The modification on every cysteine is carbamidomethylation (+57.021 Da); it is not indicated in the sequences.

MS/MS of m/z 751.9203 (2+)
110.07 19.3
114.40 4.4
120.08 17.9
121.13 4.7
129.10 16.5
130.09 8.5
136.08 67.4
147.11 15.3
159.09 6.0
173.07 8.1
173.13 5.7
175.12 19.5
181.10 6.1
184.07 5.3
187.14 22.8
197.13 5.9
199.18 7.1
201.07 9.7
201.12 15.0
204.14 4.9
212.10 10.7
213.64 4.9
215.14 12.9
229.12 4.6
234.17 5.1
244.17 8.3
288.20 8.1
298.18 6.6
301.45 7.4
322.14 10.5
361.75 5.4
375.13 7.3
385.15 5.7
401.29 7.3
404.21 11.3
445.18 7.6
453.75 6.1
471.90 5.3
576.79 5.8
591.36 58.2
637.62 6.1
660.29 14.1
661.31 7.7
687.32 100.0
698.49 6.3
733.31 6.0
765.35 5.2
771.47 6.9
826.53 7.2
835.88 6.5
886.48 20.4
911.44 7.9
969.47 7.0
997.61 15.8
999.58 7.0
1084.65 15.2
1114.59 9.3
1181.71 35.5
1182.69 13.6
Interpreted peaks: 136.08: immonium Y | 175.12: y1 | 288.20: y2 | 322.14: b3 | 401.29: y3 | 591.36: y11^2 | 698.49: y6 | 997.61: y9 | 1084.65: y10 | 1181.71: y11
Peptide matches:
  TGYPSGNQALLLLR, probability 99%
Mods: none; Cleavages seen: 7 of 13; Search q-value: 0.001; Protein: Leucine-rich PPR motif-containing protein, mitochondrial (lrpprc, A0A8N1TT16); Residues: 134-147; Protein's organism: Danio rerio; Neutral mass: 1501.826 Da; Order not fixed by the main ion series: T1-Y3, G6-Q8, A9-L11

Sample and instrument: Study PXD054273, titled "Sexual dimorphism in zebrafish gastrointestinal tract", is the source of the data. Material from Danio rerio was analysed. Label-free proteomics of the zebrafish gastrointestinal tract to identify proteins underlying sexual dimorphism in digestion, absorption and drug metabolism. Recorded for this sample: material: gastrointestinal tract. Proteolysis was carried out with trypsin. The fragmentation method was HCD, and the measurements were made on Q Exactive HF.